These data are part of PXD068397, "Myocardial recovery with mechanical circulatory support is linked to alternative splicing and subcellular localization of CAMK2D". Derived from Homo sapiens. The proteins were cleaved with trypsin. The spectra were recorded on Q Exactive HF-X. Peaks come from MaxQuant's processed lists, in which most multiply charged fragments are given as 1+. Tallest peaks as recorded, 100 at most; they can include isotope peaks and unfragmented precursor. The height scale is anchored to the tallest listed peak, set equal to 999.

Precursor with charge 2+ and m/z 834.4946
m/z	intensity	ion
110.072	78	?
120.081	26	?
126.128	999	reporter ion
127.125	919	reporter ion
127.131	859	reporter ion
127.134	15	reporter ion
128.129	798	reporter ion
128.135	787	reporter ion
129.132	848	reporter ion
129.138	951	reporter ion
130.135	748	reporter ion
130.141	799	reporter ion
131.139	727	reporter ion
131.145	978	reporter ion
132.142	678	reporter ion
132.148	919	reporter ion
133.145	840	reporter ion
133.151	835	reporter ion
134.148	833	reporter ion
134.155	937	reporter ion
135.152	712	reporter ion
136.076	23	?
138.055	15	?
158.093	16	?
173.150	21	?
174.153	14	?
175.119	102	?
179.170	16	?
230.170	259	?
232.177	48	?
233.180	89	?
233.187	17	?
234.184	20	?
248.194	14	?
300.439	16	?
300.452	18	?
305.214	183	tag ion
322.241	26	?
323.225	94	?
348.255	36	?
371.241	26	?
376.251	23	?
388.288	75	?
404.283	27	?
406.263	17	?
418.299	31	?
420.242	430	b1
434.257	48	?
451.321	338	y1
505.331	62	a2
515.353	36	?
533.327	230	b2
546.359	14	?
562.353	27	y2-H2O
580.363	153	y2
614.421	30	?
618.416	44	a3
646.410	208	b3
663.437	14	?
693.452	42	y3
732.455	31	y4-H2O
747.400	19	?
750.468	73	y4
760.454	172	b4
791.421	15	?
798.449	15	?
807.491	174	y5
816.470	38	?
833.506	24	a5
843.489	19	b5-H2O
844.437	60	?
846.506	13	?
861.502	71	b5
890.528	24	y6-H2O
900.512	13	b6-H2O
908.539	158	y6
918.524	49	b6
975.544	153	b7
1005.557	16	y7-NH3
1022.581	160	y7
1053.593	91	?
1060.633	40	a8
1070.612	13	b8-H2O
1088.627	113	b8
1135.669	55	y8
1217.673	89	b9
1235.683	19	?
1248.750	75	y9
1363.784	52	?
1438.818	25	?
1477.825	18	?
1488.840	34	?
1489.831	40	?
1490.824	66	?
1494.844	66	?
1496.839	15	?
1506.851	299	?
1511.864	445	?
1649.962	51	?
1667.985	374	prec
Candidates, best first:
- [TMTpro]-DLLNTGGIQ[Deamidated]K[TMTpro] | 99%
Mods: a TMTpro tag on the N-terminus, deamidation on Q9 and a TMTpro tag on K10
Chemical formula: C61[13C]14H128N14[15N]4O23
Calculated monoisotopic mass: 1666.9751 Da
Mass error: -0.3 ppm
Explained intensity: 88%
Bond coverage: 9 of 9
Protein's organism: Homo sapiens
Observed mass: 1666.975 Da
Order not shown by the fragments: none